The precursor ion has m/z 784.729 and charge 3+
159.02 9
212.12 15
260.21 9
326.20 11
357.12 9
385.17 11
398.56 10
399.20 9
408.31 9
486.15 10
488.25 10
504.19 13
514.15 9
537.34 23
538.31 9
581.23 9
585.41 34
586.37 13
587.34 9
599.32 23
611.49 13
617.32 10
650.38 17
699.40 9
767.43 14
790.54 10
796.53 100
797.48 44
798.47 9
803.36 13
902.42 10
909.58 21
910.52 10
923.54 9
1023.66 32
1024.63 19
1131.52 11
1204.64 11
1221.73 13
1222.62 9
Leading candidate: TDGTELWVDNPTNLPNPVEIK
Confidence in the match: 99%
Formula: C104H162N26O36
Theoretical neutral mass: 2351.1645 Da
Explained intensity: 71%
Cleavages seen: 12 of 20
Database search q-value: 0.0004
Measured neutral mass: 2351.165 Da
Order taken from the database: T1-E5, D9-N10, P11-T12, V18-E19, I20-K21
Identified fragments: y(7) = 796.53, y(7) isotope = 797.48, y(5) = 585.41, y(9) = 1023.66, b(6)-H2O = 599.32, y(8) = 909.58, y(9) isotope = 1024.63, y(11)^2+ = 611.49, y(11) = 1221.73, b(7) = 803.36, b(5) = 504.19, y(5) isotope = 586.37, y(11)-NH3 = 1204.64, b(10) = 1131.52, y(8) isotope = 910.52, b(5)-H2O = 486.15, b(8) = 902.42, y(4) = 488.25, b(6) = 617.32, y(6) = 699.40, y(11) isotope = 1222.62, imm W = 159.02, y(2) = 260.21, b(4)-H2O = 357.12

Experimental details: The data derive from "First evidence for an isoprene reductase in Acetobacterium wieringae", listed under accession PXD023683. Experimental condition: organism: enrichment culture (Acetobacterium wieringae and Comamonas sp.); material: cells; medium: H2/bicarbonate minimal medium; treatment: no isoprene; time: 10 days. Enzyme: trypsin. Instrument: Orbitrap Fusion Lumos (fragmentation by HCD). The fragment scans are low resolution (about ±0.5 m/z).